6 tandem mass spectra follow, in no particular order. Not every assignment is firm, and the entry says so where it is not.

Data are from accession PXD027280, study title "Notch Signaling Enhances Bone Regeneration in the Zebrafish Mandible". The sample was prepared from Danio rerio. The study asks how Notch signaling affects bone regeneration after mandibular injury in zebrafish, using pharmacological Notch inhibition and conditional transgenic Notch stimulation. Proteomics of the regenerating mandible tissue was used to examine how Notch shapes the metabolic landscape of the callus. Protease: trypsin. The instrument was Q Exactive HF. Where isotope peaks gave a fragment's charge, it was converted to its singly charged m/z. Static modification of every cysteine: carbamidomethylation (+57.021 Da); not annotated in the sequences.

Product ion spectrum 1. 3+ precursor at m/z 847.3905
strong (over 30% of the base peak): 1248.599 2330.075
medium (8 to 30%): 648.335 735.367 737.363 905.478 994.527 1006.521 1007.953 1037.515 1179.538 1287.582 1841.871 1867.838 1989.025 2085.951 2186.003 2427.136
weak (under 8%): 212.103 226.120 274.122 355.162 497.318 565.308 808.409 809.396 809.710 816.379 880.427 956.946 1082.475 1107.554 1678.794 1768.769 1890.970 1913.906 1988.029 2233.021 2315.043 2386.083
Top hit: GPAECLAYFSVSETTGLSPEQFK with a sodium ion in place of a proton (+21.982 Da); the site is not settled
Certainty: 0.90
From protein: Calcium-transporting ATPase (atp2a1l, A0A2R8RK22) | Protein positions: 8-30 | Species: Danio rerio
Peak annotations: 226.120 (b3) | 355.162 (b4) | 648.335 (y5) | 735.367 (y6) | 905.478 (y8) | 956.946 (y17++) | 1006.521 (y9) | 1107.554 (y10) | 1678.794 (y15) | 1841.871 (y16) | 2186.003 (y19) | 2315.043 (y20) | 2386.083 (y21)

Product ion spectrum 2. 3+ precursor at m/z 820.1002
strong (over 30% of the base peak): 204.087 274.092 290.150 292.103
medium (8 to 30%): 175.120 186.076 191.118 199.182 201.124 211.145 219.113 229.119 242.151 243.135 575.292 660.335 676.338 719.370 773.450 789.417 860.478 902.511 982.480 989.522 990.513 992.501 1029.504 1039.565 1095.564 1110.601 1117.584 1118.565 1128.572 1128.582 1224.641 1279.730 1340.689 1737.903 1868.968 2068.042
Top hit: AFAVAQMATLLDNAHLLTGNTQR with an M+2 precursor
Certainty: 0.99
Mods: none | Formula: C106H174N32O33S | Backbone bonds with an ion: 13 of 22 | From protein: AP-3 complex subunit delta-1 (ap3d1, A0A8M3AM99) | Protein positions: 453-475 | Species: Danio rerio
Peak annotations: 175.120 (y1) | 191.118 (a2) | 219.113 (b2) | 242.151 (internal-AVA) | 290.150 (b3) | 575.292 (y5) | 676.338 (y6) | 789.417 (y7) | 902.511 (y8) | 990.513 (y18-NH3++) | 1039.565 (y9) | 1110.601 (y10) | 1224.641 (y11) | 1737.903 (y16) | 1868.968 (y17) | 2068.042 (y19)

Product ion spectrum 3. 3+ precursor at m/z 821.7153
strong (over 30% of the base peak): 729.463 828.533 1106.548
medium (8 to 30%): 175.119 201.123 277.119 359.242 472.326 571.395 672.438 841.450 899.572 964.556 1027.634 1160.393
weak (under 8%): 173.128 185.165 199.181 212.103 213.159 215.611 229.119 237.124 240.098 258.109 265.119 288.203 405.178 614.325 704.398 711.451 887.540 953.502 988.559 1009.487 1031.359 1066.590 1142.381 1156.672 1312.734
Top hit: YTSDDN[+0.9840]GNYEFEQAVGTVLALR
Certainty: 0.80
Other possibilities: YTSDDNGN[+0.9840]YEFEQAVGTVLALR (0.10)
Same sequence; the site is what is uncertain.
From protein: Alanine--tRNA ligase (aars1, Q1LVL3) | Protein positions: 514-535 | Species: Danio rerio
Peak annotations (best match): 173.128 (internal-TV-CO) | 175.119 (y1) | 185.165 (internal-VL-CO) | 201.123 (internal-TV) | 213.159 (internal-VL) | 237.124 (a2) | 240.098 (internal-EQ-H2O) | 258.109 (internal-EQ) | 265.119 (b2) | 277.119 (internal-EF) | 288.203 (y2) | 359.242 (y3) | 405.178 (internal-FEQ) | 472.326 (y4) | 571.395 (y5) | 672.438 (y6) | 711.451 (y7-H2O) | 729.463 (y7) | 828.533 (y8) | 899.572 (y9) | 1027.634 (y10) | 1031.359 (b9) | 1142.381 (b10-H2O) | 1156.672 (y11) | 1160.393 (b10)

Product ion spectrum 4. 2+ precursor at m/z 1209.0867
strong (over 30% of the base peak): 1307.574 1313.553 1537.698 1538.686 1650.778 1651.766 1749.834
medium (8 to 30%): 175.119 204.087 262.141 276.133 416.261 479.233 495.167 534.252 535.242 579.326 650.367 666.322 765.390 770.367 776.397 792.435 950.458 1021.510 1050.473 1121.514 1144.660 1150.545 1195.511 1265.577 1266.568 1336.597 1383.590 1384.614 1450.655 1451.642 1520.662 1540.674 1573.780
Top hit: GGYFQLVISNADENDAAAYQIR with an M+2 precursor
Certainty: 0.99
Mods: none | Formula: C106H159N29O36 | Backbone bonds with an ion: 13 of 21 | From protein: Titin isoform X1 (ttn.2, A0AC58GHF7) | Protein positions: 29678-29699 | Species: Danio rerio
Peak annotations: 175.119 (y1) | 416.261 (y3) | 579.326 (y4) | 650.367 (y5) | 666.322 (b6) | 765.390 (b7) | 792.435 (y7) | 1021.510 (y9) | 1150.545 (y10) | 1265.577 (y11) | 1336.597 (y12) | 1450.655 (y13) | 1520.662 (y14-NH3) | 1537.698 (y14) | 1650.778 (y15) | 1749.834 (y16)

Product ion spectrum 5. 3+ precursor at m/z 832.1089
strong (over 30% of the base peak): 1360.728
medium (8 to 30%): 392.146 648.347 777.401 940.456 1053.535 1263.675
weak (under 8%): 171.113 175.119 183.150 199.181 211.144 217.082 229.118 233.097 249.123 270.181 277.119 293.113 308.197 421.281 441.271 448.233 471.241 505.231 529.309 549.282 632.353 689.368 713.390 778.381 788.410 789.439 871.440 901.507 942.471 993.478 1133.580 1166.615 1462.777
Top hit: FEDLIVALMTPPIIYEVTCLR with an M+1 precursor
Certainty: 0.99
Mods: only the fixed ones | Formula: C115H185N25O32S2 | Backbone bonds with an ion: 15 of 20 | From protein: Annexin (anxa5b, Q803A1) | Protein positions: 75-95 | Species: Danio rerio
Peak annotations: 171.113 (internal-VA) | 175.119 (y1) | 183.150 (internal-PI-CO) | 211.144 (internal-PI) | 229.118 (internal-DL) | 233.097 (internal-MT) | 249.123 (a2) | 277.119 (b2) | 293.113 (internal-YE) | 308.197 (internal-PPI) | 392.146 (b3) | 421.281 (internal-PPII) | 441.271 (internal-DLIV) | 448.233 (y3) | 471.241 (internal-EDLI) | 505.231 (b4) | 549.282 (y4) | 632.353 (y10++) | 648.347 (y5) | 713.390 (internal-PPIIYE) | 777.401 (y6) | 788.410 (b7) | 901.507 (b8) | 940.456 (y7) | 1053.535 (y8) | 1133.580 (b10) | 1166.615 (y9) | 1263.675 (y10) | 1360.728 (y11)

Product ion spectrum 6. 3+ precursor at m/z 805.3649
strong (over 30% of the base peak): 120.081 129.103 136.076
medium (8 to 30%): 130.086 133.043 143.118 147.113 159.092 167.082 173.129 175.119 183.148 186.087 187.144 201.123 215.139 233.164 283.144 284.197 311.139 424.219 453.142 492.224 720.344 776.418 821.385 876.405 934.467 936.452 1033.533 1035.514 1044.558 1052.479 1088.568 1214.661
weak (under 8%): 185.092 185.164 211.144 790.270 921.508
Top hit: DCGQDDVCLSDLVLTVESEEK with an M+3 precursor
Certainty: 0.90
Mods: only the fixed ones | Formula: C97H159N25O42S2 | Backbone bonds with an ion: 8 of 20 | From protein: Integrin alpha-2 isoform X1 (itga2.2, F1QC06) | Protein positions: 793-813 | Species: Danio rerio
Peak annotations: 129.103 (y1-H2O) | 130.086 (y1-NH3) | 133.043 (imm(C(cam))) | 147.113 (y1) | 311.139 (y5++) | 492.224 (y4) | 720.344 (y6) | 790.270 (b7) | 821.385 (y7) | 934.467 (y8) | 1033.533 (y9)